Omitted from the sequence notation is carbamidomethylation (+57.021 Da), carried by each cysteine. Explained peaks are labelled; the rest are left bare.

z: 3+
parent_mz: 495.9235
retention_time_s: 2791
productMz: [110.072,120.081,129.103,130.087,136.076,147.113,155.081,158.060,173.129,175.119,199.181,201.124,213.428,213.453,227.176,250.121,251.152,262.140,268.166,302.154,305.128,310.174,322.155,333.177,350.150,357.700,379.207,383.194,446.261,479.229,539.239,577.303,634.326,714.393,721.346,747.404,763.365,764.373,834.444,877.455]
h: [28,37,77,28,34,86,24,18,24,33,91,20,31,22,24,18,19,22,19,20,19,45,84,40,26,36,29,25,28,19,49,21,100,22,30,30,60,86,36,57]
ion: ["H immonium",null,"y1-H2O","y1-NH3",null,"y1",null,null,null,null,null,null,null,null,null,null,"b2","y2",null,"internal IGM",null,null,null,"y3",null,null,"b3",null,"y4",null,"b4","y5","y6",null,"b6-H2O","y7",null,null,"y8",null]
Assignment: IHQCISIGMLADK (99%)
Modified residues: only the fixed ones
Formula: C63H108N18O19S2
Theoretical neutral mass: 1484.7480 Da
Precursor error: +0.5 ppm
Share of listed intensity explained: 42%
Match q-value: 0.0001
Species: Danio rerio
Measured neutral mass: 1484.749 Da

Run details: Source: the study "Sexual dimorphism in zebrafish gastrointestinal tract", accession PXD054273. Species: Danio rerio. Experimental condition: material: gastrointestinal tract. Digestion enzyme: trypsin. For these measurements the instrument was Q Exactive HF and fragmentation was done by HCD.